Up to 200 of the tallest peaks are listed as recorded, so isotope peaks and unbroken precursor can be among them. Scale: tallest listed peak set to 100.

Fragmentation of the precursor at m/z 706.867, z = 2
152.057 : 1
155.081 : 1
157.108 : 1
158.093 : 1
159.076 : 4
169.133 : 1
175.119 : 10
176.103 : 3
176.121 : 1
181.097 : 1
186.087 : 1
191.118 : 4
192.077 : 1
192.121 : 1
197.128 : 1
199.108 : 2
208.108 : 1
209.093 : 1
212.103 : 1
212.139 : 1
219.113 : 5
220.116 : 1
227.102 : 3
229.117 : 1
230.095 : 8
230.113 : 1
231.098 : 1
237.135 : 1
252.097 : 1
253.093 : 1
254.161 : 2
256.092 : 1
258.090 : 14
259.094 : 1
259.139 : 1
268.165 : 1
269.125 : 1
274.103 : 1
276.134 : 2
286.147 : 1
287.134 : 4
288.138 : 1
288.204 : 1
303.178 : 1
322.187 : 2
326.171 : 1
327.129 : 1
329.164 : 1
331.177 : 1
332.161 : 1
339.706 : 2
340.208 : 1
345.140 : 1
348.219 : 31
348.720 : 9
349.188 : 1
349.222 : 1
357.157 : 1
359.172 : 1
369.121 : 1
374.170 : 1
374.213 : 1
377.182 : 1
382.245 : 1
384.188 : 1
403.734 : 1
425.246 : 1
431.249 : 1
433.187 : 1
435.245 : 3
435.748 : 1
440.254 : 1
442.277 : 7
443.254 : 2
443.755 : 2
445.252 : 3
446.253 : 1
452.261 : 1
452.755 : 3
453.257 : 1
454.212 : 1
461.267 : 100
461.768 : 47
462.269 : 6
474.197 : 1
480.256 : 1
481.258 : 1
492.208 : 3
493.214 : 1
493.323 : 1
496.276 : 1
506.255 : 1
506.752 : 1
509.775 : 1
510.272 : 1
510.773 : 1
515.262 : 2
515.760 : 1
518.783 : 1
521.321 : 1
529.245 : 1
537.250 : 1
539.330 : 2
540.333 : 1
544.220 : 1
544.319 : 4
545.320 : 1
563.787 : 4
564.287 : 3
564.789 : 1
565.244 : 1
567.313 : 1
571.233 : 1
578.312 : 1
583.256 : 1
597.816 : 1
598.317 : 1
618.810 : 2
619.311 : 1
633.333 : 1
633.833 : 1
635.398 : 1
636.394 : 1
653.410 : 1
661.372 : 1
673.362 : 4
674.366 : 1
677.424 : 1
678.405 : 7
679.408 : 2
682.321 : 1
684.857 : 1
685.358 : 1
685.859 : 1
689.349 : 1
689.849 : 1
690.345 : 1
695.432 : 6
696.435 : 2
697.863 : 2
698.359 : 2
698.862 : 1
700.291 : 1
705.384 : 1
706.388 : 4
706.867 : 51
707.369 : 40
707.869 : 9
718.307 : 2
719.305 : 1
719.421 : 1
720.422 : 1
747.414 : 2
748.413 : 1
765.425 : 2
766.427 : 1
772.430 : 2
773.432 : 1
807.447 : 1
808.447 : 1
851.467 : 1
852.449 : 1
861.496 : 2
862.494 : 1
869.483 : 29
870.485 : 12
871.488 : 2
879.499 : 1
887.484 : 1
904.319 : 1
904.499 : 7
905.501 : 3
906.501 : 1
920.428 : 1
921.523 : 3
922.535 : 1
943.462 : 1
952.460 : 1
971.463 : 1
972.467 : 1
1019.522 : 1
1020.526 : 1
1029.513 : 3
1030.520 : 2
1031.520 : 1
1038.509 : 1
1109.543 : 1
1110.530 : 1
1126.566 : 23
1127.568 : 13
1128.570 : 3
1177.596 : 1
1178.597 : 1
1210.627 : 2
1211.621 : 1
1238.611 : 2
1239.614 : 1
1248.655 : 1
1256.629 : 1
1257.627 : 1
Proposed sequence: FAGTDPEPRPGLR (confidence 99%)
Modifications: none
Molecular formula: C62H97N19O19
Calculated mass: 1411.7208 Da
Backbone bonds with an ion: 9 of 12
Taxon: Ruegeria pomeroyi
Precursor neutral mass: 1411.719 Da
Order not fixed by the main ion series: P6-E7, P8-R9, P10-G11
Explained peaks: 175.12 is y1+, 288.20 is y2+, 442.28 is y4+, 695.43 is y6+, 348.22 is y6++, 921.52 is y8+, 461.27 is y8++, 518.78 is y9++, 597.82 is y11++, 633.33 is y12++, 219.11 is b2+, 276.13 is b3+, 377.18 is b4+, 492.21 is b5+, 718.31 is b7+, 971.46 is b9+, 1238.61 is b12+, 157.11 is y1-H2O+, 158.09 is y1-NH3+, 425.25 is y4-NH3+, 678.41 is y6-NH3+, 339.71 is y6-NH3++, 807.45 is y7-NH3+, 403.73 is y7-H2O++, 904.50 is y8-NH3+, 452.26 is y8-H2O++, 452.76 is y8-NH3++, 1019.52 is y9-NH3+, 509.78 is y9-H2O++, 510.27 is y9-NH3++, 1177.60 is y11-NH3+, 359.17 is b4-H2O+, 474.20 is b5-H2O+, 700.29 is b7-H2O+, 191.12 is a2+, 349.19 is a4+, 943.46 is a9+, 1210.63 is a12+, 697.86 is precursor-H2O++, 698.36 is precursor-NH3++, 706.87 is precursor++, 155.08 is int(PG), 159.08 is int(GT), 199.11 is int(PE-CO), 209.09 is int(PE-H2O), 212.10 is int(AGT-H2O), 227.10 is int(PE), 230.11 is int(AGT), 254.16 is int(PR), 256.09 is int(GTD-H2O), 268.17 is int(PGL), 274.10 is int(GTD), 345.14 is int(AGTD), 480.26 is int(PEPR), 521.32 is int(PRPGL), 176.12 is y1+ isotope, 192.12 is a2+ isotope, 220.12 is b2+ isotope, 340.21 is y6-NH3++ isotope, 348.72 is y6++ isotope, 349.22 is y6++ 2nd isotope, 453.26 is y8-NH3++ isotope, 461.77 is y8++ isotope, 462.27 is y8++ 2nd isotope, 481.26 is int(PEPR) isotope, 493.21 is b5+ isotope, 510.77 is y9-NH3++ isotope, 598.32 is y11++ isotope, 633.83 is y12++ isotope, 679.41 is y6-NH3+ isotope, 696.44 is y6+ isotope, 698.86 is precursor-NH3++ isotope, 707.37 is precursor++ isotope, 707.87 is precursor++ 2nd isotope, 719.31 is b7+ isotope, 808.45 is y7-NH3+ isotope, 905.50 is y8-NH3+ isotope, 906.50 is y8-NH3+ 2nd isotope, 972.47 is b9+ isotope, 1020.53 is y9-NH3+ isotope, 1178.60 is y11-NH3+ isotope, 1211.62 is a12+ isotope, 1239.61 is b12+ isotope

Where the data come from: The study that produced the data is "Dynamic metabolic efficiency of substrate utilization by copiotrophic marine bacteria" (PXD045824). The study covers Alteromonas macleodii and Ruegeria pomeroyi DSS-3. Recorded for this sample: strain: DSS-3; material: cells; medium: glucose + acetate. Proteins were digested with trypsin. Instrument | Orbitrap Fusion.